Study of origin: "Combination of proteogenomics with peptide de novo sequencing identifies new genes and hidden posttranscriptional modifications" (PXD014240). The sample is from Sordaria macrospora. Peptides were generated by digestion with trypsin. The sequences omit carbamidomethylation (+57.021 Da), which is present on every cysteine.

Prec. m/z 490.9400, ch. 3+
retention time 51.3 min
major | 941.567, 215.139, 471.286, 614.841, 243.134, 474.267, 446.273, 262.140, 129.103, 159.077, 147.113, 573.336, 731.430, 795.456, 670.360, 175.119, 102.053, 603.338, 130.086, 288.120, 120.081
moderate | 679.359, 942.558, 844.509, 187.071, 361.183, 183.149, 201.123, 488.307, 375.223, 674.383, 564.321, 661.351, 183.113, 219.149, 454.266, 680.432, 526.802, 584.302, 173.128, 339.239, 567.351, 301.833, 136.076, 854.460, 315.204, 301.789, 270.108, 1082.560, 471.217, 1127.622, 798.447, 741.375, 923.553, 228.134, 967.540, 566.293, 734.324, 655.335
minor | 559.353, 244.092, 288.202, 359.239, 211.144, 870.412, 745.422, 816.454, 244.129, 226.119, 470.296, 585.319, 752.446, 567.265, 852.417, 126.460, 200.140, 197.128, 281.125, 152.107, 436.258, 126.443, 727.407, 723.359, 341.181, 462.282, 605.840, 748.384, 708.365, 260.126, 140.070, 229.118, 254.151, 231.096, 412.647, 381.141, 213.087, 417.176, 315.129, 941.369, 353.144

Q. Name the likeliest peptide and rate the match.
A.
  LETGEPLKDILDK (prob. 0.99)

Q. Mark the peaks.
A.
- y1, 147.113
- y2, 262.140
- y3, 375.223
- y4, 488.307
- y5, 603.338
- y6, 731.430
- y7, 844.509
- y8, 941.567
- y8^2+, 471.286
- y10, 1127.622
- y10^2+, 564.321
- y11^2+, 614.841
- y12^2+, 679.359
- b2, 243.134
- y1-18, 129.103
- y1-17, 130.086
- y2-18, 244.129
- y4-18, 470.296
- y5-18, 585.319
- y8-18, 923.553
- y8-18^2+, 462.282
- y9-18^2+, 526.802
- y11-18^2+, 605.840
- y12-18^2+, 670.360
- a2, 215.139
- int. TG, 159.077
- int. PL-28, 183.149
- int. GE, 187.071
- int. DI-28, 201.123
- int. PL, 211.144
- int. ET-18, 213.087
- int. DI, 229.118
- int. ET, 231.096
- int. ETG-18, 270.108
- int. ETG, 288.120
- int. PLK, 339.239
- int. PLKD, 454.266
- int. PLKDI, 567.351
- int. PLKDIL, 680.432

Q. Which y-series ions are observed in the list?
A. y1, y2, y3, y4, y5, y6, y7, y8, y10, y11 and y12.

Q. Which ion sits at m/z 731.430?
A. The annotation at m/z 731.430 is y6, which stands for the last 6 residues (KDILDK), charge 1+.

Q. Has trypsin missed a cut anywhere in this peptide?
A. Missed cleavages: 1; C-terminal to K8.

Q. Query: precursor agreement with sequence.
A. The deviation from the calculated m/z of 490.9399 is +0.3 ppm.